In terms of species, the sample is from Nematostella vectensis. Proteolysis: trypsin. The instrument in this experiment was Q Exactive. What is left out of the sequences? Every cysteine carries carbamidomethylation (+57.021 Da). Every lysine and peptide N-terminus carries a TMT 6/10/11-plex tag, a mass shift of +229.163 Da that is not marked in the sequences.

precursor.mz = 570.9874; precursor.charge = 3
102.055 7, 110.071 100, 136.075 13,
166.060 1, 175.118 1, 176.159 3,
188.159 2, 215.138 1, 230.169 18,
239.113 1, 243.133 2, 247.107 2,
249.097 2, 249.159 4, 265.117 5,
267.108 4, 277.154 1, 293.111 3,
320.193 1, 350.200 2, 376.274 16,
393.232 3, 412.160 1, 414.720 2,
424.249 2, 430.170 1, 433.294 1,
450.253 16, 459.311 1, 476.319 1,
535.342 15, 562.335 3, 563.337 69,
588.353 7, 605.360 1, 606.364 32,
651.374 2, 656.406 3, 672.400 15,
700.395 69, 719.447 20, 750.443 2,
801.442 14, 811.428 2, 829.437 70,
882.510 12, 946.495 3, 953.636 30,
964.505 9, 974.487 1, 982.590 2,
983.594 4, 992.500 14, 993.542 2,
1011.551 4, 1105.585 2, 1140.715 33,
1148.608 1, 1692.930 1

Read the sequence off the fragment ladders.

The neutral mass of the precursor (m/z 570.9874, 3+) is 1709.940 Da.

y series from the C-terminal end, starting value H2O + H+ (19.018):
y1 376.274: +357.256 = K(+229.16)
y3 606.364: +230.090 = a gap consistent with E + T, or M + V
y4 719.447: +113.083 = L/I
y5 882.510: +163.063 = Y
y6 1011.551: +129.041 = E
y7 1148.608: +137.057 = H
From the end of the y ladder to the whole peptide (MH+): 562.34 = a gap (residues unknown)

From a start of one proton (1.007), the b ions read from the N-terminal end:
b1 393.232: +392.225 = Y with the terminal +229.16
b2 450.253: +57.021 = G
b3 563.337: +113.084 = L/I
b4 700.395: +137.058 = H
b5 829.437: +129.042 = E
b6 992.500: +163.063 = Y
b7 1105.585: +113.085 = L/I
From the final b ion to the whole peptide (MH+ minus water): 587.35 = a gap (residues unknown)

What the steps support is YGLHEYL<gap 230.090>K; they leave the rest open. Mass does not tell L from I, so L stands for either.

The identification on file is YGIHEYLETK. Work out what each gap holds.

230.090 Da is ET, whose residues add up to 230.090.
Calculated mass 1709.939 Da; observed 1709.940 Da.

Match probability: 99%
Annotation: 110.071 H immonium; 829.437 b5; 700.395 b4; 563.337 b3; 606.364 y3; 719.447 y4; 230.169 cleaved tag; 376.274 y1; 450.253 b2; 672.400 a4; 535.342 a3; 992.500 b6; 801.442 a5; 136.075 Y immonium; 882.510 y5; 964.505 a6; 588.353 y3-H2O; 102.055 E immonium; 265.117 int. EY-CO; 1011.551 y6; 249.159 int. YL-CO; 267.108 int. HE; 393.232 b1; 293.111 int. EY; 249.097 int. HE-H2O; 1105.585 b7; 243.133 int. LE; 811.428 b5-H2O; 993.542 y6-H2O; 215.138 int. LE-CO; 974.487 b6-H2O; 239.113 int. HE-CO; 277.154 int. YL; 412.160 int. HEY-H2O; 459.311 y2-H2O; 1148.608 y7; 430.170 int. HEY